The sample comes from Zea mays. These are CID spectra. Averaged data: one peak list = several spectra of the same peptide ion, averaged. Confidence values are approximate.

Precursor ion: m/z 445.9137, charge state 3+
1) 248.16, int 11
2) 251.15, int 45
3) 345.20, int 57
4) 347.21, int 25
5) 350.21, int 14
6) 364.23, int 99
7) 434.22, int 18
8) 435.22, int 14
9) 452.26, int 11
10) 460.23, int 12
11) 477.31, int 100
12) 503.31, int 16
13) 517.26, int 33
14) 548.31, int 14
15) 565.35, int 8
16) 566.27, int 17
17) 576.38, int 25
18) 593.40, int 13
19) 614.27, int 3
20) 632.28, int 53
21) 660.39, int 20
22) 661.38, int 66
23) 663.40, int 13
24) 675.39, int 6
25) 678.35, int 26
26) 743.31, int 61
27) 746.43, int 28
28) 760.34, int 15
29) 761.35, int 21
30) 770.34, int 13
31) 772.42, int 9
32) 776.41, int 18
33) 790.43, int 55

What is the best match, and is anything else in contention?
HLIIVQDGDPTK [high, 99%]

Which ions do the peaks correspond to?
y2 248.16, b2 251.15, y3 345.20, b3 364.23, y4 460.23, b4 477.31, y5 517.26, b5 576.38, y6-H2O 614.27, y6 632.28, y7-NH3 743.31, y7 760.34

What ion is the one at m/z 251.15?
The peak at m/z 251.15 belongs to b2, i.e. the first 2 residues (HL), charge 1+.

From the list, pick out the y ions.
y2, y3, y4, y5, y6 and y7.